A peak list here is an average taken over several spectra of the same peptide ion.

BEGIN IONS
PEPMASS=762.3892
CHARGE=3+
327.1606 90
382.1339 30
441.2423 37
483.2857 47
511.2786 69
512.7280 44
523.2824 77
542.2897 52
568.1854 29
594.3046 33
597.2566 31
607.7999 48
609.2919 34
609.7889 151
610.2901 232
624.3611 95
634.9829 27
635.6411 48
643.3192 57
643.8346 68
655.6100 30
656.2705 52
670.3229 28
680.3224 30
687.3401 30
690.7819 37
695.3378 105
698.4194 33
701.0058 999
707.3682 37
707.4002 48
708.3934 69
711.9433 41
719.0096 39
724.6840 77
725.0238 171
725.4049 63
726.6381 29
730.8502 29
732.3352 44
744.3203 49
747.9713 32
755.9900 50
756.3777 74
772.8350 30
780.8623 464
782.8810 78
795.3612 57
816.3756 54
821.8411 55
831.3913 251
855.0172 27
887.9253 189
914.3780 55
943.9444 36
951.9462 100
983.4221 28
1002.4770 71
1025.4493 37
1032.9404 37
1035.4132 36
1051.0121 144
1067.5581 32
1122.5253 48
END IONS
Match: LAPTQLTPSSAPPHAGGAMPMPR - 0.90
PTMs: none
Calculated mass: 2284.1456 Da
Cleavages seen: 11 of 22
Residues whose order the peaks leave open: S9-A11, H14-A15, G16-R23
Identified fragments:
ion	m/z
y8	816.3756
y10++	512.7280
y12++	609.7889
y15++	732.3352
y16++	780.8623
y17++	831.3913
y18++	887.9253
y19++	951.9462
y20++	1002.4770
y21++	1051.0121
y21+++	701.0058
y22+++	724.6840
b5	511.2786
b6	624.3611
b7	725.4049
b11	1067.5581
b7-H2O	707.4002
a5	483.2857
p-H2O+++	756.3777
int PTQ	327.1606
y22+++ 13C	725.0238

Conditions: organism=Zea mays. Fragmentation type: CID.